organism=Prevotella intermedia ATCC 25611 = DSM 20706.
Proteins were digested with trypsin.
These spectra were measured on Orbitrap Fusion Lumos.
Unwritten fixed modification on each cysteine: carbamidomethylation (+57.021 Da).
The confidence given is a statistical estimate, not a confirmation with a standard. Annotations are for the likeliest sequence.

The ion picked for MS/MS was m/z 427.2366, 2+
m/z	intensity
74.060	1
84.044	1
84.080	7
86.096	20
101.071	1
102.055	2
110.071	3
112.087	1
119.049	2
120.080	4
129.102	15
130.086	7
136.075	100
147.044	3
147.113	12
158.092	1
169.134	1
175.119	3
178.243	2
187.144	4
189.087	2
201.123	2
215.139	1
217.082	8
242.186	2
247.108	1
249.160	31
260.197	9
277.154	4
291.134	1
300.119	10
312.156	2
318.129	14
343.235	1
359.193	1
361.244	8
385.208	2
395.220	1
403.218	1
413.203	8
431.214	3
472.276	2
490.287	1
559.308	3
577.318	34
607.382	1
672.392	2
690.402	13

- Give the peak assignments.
  147.113 = y1 +K; 260.197 = y2 +I; 361.244 = y3 +T; 490.287 = y4 +E; 577.318 = y5 +S; 690.402 = y6 +L; 277.154 = b2 +YL; 129.102 = y1-H2O; 130.086 = y1-NH3; 242.186 = y2-H2O; 343.235 = y3-H2O; 472.276 = y4-H2O; 559.308 = y5-H2O; 672.392 = y6-H2O; 249.160 = a2; 187.144 = int TI-CO; 189.087 = int SE-CO; 201.123 = int LS; 215.139 = int TI; 217.082 = int SE; 300.119 = int SET-H2O; 318.129 = int SET; 431.214 = int LSET; 74.060 = T immonium; 84.044 = E-H2O immonium; 84.080 = K-NH3 immonium; 86.096 = L/I immonium; 102.055 = E immonium; 136.075 = Y immonium

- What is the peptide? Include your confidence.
  YLSETIK
Confidence: 99%

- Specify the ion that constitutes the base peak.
  For m/z 136.075, the assignment is Y immonium: the immonium ion of tyrosine.

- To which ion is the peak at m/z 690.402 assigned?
  Ion: y6. m/z: 690.402. Corresponds to the last 6 residues (LSETIK), charge 1+.